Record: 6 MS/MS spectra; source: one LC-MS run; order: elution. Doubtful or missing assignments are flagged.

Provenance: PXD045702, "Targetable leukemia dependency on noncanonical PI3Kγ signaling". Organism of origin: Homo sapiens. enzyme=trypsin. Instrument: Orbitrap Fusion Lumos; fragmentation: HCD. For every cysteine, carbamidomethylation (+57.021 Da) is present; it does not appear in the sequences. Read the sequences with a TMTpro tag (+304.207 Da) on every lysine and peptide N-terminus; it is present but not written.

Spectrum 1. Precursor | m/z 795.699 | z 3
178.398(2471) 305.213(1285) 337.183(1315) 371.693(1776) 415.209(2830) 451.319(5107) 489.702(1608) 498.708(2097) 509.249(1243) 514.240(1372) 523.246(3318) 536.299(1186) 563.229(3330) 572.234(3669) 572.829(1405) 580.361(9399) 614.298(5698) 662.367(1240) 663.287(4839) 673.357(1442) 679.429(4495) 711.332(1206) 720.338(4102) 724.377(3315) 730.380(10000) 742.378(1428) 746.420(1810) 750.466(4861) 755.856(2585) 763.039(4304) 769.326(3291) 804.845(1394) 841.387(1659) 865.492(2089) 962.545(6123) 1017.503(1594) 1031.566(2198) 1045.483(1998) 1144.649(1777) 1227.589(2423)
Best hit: SSGHS(ph)SSELS(ph)PDAVEK
Confidence in the match: 95%
Protein: Serine/arginine repetitive matrix protein 2 (SRRM2, Q9UQ35)
Matched peaks: 451.319 y1, 580.361 y2, 679.429 y3, 750.466 y4, 865.492 y5, 962.545 y6, 536.299 b3, 673.357 b4, 337.183 b4²⁺, 572.234 b8²⁺, 1031.566 y7-H3PO4, 1144.649 y8-H3PO4, 572.829 y8-H3PO4²⁺, 724.377 y11-H3PO4²⁺, 742.378 b5-H3PO4, 371.693 b5-H3PO4²⁺, 415.209 b6-H3PO4²⁺, 498.708 b7-H2O²⁺, 1045.483 b8-H3PO4, 523.246 b8-H3PO4²⁺, 563.229 b8-H2O²⁺, 663.287 b10-H3PO4²⁺, 769.326 b12-H3PO4²⁺, 804.845 b13-H3PO4²⁺, 763.039 precursor-H3PO4³⁺, 305.213 tag ion

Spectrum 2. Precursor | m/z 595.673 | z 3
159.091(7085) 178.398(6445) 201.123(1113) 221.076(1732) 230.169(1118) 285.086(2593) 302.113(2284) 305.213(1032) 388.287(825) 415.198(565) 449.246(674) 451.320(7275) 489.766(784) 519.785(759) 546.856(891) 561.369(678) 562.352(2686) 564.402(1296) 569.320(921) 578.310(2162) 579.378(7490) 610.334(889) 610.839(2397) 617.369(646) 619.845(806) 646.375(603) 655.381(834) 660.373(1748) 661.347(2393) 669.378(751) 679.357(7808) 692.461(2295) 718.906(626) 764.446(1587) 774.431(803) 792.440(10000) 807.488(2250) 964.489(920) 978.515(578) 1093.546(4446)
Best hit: SADTLWDIQK
Confidence in the match: 99%
Protein: L-lactate dehydrogenase B chain (LDHB, P07195)
Matched peaks: 451.320 y1, 579.378 y2, 692.461 y3, 807.488 y4, 578.310 b3, 679.357 b4, 792.440 b5, 978.515 b6, 1093.546 b7, 561.369 y2-H2O, 562.352 y2-NH3, 661.347 b4-H2O, 774.431 b5-H2O, 764.446 a5, 302.113 int(WD), 415.198 int(LWD), 159.091 immonium W, 305.213 tag ion

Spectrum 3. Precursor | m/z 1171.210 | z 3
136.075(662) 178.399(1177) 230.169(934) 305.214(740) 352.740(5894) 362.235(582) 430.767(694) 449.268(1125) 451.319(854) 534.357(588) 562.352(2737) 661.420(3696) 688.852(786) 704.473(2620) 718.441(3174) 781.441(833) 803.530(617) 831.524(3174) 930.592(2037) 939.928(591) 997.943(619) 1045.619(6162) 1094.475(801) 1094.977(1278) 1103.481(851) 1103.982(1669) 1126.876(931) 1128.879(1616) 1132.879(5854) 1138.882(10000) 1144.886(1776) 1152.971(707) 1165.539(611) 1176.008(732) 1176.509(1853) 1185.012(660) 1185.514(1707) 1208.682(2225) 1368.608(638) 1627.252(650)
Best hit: GSLVGLVDYPDDEEEDEEEESS(ph)PRK
Confidence in the match: 95%
Protein: Serine/threonine-protein phosphatase 4 regulatory subunit 3B (PPP4R3B, Q5MIZ7)
Matched peaks: 451.319 y1, 704.473 y3, 352.740 y3²⁺, 362.235 b1, 449.268 b2, 562.352 b3, 661.420 b4, 718.441 b5, 831.524 b6, 930.592 b7, 1045.619 b8, 1208.682 b9, 430.767 y5-H3PO4²⁺, 688.852 y9-H3PO4²⁺, 939.928 y13-H3PO4²⁺, 1103.481 y16-H3PO4²⁺, 1185.012 y17-H3PO4²⁺, 534.357 a3, 803.530 a6, 1165.539 precursor-NH3³⁺, 136.075 immonium Y, 305.214 tag ion, 1103.982 y16-H3PO4²⁺ 13C, 1185.514 y17-H3PO4²⁺ 13C

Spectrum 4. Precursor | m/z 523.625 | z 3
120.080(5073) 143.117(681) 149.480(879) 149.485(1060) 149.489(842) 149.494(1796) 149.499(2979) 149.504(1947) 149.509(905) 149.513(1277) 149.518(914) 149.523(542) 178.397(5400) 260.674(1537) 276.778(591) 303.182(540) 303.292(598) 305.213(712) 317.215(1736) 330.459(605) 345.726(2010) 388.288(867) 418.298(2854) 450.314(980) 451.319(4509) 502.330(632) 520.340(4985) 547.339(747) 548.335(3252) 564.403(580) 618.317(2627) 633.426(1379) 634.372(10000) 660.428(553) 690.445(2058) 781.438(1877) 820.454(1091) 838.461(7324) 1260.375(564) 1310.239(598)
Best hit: LTDFGLS(ph)K
Confidence in the match: 45%
Other possibilities: ITDFGLS(ph)K (45%)
I/L variants: identical fragment masses.
Matched peaks, taking the likeliest candidate: 451.319 y1, 618.317 y2, 418.298 b1, 634.372 b3, 781.438 b4, 838.461 b5, 520.340 y2-H3PO4, 260.674 y2-H3PO4²⁺, 633.426 y3-H3PO4, 317.215 y3-H3PO4²⁺, 690.445 y4-H3PO4, 345.726 y4-H3PO4²⁺, 820.454 b5-H2O, 120.080 immonium F, 305.213 tag ion

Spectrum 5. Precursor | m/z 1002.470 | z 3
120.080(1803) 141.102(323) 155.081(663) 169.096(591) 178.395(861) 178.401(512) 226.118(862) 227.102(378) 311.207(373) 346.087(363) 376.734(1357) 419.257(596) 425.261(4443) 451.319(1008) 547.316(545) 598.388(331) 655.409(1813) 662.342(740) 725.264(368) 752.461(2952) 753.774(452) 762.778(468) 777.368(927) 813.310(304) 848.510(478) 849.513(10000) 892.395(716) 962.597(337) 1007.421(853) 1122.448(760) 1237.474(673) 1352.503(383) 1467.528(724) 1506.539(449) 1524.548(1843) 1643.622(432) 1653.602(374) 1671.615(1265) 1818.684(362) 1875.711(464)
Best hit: NQDDDDDDDDGFFGPALPPGFK
Confidence in the match: 99%
Protein: GPALPP motifs-containing protein 1 (GPALPP1, Q8IXQ4)
Matched peaks: 451.319 y1, 598.388 y2, 655.409 y3, 752.461 y4, 376.734 y4²⁺, 849.513 y5, 425.261 y5²⁺, 962.597 y6, 419.257 b1, 547.316 b2, 662.342 b3, 777.368 b4, 892.395 b5, 1007.421 b6, 1122.448 b7, 1237.474 b8, 1352.503 b9, 1467.528 b10, 1524.548 b11, 1671.615 b12, 1818.684 b13, 1875.711 b14, 1506.539 b11-H2O, 1653.602 b12-H2O, 1643.622 a12, 141.102 int(PA-CO), 155.081 int(GP), 169.096 int(PA), 226.118 int(GPA), 346.087 int(DDD), 120.080 immonium F

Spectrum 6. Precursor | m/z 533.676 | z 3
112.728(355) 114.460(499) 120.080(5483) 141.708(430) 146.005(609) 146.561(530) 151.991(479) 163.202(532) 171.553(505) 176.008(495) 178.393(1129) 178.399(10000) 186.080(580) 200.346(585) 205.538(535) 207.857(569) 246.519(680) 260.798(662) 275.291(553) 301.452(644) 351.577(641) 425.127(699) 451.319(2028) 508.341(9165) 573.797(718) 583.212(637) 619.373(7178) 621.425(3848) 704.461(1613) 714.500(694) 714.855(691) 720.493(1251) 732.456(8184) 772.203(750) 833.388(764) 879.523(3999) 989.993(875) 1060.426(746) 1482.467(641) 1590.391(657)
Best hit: LSNIFVIGK
Confidence in the match: 98%
Protein: Small ribosomal subunit protein eS4, X isoform (RPS4X, P62701)
Matched peaks: 451.319 y1, 508.341 y2, 621.425 y3, 720.493 y4, 619.373 b3, 732.456 b4, 879.523 b5, 704.461 a4, 120.080 immonium F